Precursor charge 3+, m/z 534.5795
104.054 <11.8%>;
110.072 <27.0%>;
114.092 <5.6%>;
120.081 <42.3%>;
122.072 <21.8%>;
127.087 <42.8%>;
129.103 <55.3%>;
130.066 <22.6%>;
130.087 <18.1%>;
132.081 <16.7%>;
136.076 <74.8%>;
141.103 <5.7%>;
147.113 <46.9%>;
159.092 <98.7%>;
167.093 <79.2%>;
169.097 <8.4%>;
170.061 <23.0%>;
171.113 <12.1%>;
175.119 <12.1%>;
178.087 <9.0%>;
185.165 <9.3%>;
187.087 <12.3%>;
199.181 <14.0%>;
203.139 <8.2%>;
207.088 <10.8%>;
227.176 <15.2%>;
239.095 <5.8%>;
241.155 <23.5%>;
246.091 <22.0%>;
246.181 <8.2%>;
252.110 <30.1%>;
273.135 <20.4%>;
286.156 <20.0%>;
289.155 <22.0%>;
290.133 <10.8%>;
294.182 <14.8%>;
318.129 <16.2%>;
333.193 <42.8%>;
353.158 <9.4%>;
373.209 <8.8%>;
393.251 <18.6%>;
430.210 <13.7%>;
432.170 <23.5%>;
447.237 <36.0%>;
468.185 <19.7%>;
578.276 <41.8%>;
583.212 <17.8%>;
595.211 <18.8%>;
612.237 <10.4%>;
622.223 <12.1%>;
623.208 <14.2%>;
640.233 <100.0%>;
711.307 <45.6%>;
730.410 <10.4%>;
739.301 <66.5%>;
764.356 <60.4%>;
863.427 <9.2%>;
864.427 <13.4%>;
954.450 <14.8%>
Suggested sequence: [Carbamidomethyl]-HGTDDGVVWMNWK, 45%; else H[Carbamidomethyl]GTDDGVVWMNWK, 30%
Neutral mass: 1600.717 Da
Annotation (top candidate): Imm-M 104.054 | Imm-H 110.072 | y1-H2O 129.103 | y1-NH3 130.087 | y1 147.113 | Imm-W 159.092 | a1 167.093 | int(MN) 246.091 | b2 252.110 | int(VW) 286.156 | int(WM-CO) 290.133 | int(WM) 318.129 | y2 333.193 | b3 353.158 | y3-NH3 430.210 | int(WMN) 432.170 | y3 447.237 | b4 468.185 | y4 578.276 | b5 583.212 | a6 612.237 | b6-H2O 622.223 | b6 640.233 | a7 711.307 | b7 739.301 | y5 764.356 | y6 863.427

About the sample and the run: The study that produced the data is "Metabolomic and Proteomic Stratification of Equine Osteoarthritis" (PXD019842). In terms of species, the sample is from Equus caballus. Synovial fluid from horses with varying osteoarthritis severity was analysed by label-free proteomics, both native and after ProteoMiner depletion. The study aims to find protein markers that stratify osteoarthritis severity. Sample details: material: synovial fluid; extract: ProteoMiner depleted. Peptides were generated by digestion with trypsin. Instrument: Q Exactive.